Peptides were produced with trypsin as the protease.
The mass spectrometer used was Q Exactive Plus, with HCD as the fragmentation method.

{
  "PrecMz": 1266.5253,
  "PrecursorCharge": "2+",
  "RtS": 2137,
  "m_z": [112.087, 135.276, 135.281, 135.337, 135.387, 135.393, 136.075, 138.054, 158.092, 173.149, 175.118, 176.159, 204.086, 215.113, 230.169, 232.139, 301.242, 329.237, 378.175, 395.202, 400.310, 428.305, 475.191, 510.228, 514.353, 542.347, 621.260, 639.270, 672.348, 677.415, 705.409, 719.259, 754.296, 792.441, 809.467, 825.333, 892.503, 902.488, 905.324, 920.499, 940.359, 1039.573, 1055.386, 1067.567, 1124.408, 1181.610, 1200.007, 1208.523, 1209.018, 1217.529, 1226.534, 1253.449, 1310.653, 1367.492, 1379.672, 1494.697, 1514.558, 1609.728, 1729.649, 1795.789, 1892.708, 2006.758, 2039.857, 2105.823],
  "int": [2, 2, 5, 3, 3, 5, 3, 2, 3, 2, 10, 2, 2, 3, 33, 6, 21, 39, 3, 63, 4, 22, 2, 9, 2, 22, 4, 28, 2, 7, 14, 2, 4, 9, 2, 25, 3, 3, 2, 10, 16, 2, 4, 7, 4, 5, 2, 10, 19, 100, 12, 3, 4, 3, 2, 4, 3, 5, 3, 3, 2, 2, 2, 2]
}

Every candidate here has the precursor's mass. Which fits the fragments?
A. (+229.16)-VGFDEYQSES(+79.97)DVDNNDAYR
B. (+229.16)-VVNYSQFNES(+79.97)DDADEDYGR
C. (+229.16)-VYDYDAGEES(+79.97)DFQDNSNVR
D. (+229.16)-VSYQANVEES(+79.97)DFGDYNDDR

Candidate B, (+229.16)-VVNYSQFNES(+79.97)DDADEDYGR. b and y ions with a match: 2 for A, 18 for B, 2 for C and 2 for D.

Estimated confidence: 0.99
Fragment ions: 175.118 = y1; 232.139 = y2; 395.202 = y3; 510.228 = y4; 639.270 = y5; 754.296 = y6; 825.333 = y7; 940.359 = y8; 1055.386 = y9; 329.237 = b1; 428.305 = b2; 542.347 = b3; 705.409 = b4; 792.441 = b5; 920.499 = b6; 1067.567 = b7; 1181.610 = b8; 1310.653 = b9; 158.092 = y1-NH3; 215.113 = y2-NH3; 378.175 = y3-NH3; 621.260 = y5-H2O; 1124.408 = y10-H3PO4; 1253.449 = y11-H3PO4; 1367.492 = y12-H3PO4; 1514.558 = y13-H3PO4; 1729.649 = y15-H3PO4; 1892.708 = y16-H3PO4; 2006.758 = y17-H3PO4; 2105.823 = y18-H3PO4; 902.488 = b6-H2O; 1379.672 = b10-H3PO4; 1494.697 = b11-H3PO4; 1609.728 = b12-H3PO4; 1795.789 = b14-H3PO4; 2039.857 = b16-H3PO4; 301.242 = a1; 400.310 = a2; 514.353 = a3; 677.415 = a4; 892.503 = a6; 1039.573 = a7; 1217.529 = parent-H3PO4(2+); 112.087 = R-NH3 immonium; 136.075 = Y immonium; 230.169 = intact tag